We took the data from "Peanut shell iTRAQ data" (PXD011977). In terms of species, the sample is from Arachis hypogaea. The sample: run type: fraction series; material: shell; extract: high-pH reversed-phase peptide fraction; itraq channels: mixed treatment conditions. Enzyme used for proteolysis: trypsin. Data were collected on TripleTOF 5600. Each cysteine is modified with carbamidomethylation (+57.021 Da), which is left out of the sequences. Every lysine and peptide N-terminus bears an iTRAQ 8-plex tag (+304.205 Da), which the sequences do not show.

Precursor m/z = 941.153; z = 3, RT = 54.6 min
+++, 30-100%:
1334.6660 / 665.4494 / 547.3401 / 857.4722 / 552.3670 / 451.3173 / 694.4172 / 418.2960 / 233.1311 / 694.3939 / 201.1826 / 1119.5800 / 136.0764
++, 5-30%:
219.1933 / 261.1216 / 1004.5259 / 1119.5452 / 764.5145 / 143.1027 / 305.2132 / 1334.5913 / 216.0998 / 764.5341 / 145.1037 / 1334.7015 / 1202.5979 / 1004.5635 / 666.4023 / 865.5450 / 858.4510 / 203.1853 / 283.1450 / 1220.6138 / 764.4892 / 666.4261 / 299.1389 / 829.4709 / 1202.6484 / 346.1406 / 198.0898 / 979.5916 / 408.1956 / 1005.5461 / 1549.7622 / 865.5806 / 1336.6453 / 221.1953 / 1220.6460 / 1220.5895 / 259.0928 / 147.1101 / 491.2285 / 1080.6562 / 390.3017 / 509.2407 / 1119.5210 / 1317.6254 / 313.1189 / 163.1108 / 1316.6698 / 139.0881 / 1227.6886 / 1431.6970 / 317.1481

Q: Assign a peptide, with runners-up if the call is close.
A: LEFYFDTNPYFTNTVLTK
Match confidence: near certain
Competing matches: none

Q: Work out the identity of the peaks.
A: 451.3173 y1 | 552.3670 y2 | 665.4494 y3 | 764.5145 y4 | 865.5806 y5 | 979.5916 y6 | 1080.6562 y7 | 1202.5979 y17²⁺ | 418.2960 b1 | 547.3401 b2 | 694.4172 b3 | 857.4722 b4 | 1004.5259 b5 | 1119.5800 b6 | 1220.6138 b7 | 1334.6660 b8 | 1431.6970 b9 | 1316.6698 b8-H2O | 1317.6254 b8-NH3 | 390.3017 a1 | 666.4023 a3 | 829.4709 a4 | 198.0898 int(TN-H2O) | 216.0998 int(TN) | 233.1311 int(PY-CO) | 261.1216 int(PY) | 299.1389 int(TNT-H2O) | 317.1481 int(TNT) | 408.1956 int(PYF) | 509.2407 int(PYFT) | 136.0764 imm. Y | 305.2132 tag ion | 1005.5461 b5 13C

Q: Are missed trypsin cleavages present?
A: The peptide contains none.

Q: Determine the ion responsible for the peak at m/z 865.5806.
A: m/z 865.5806 corresponds to y5, i.e. the last 5 residues (TVLTK), charge 1+.

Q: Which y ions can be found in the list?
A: y1, y2, y3, y4, y5, y6, y7 and y17.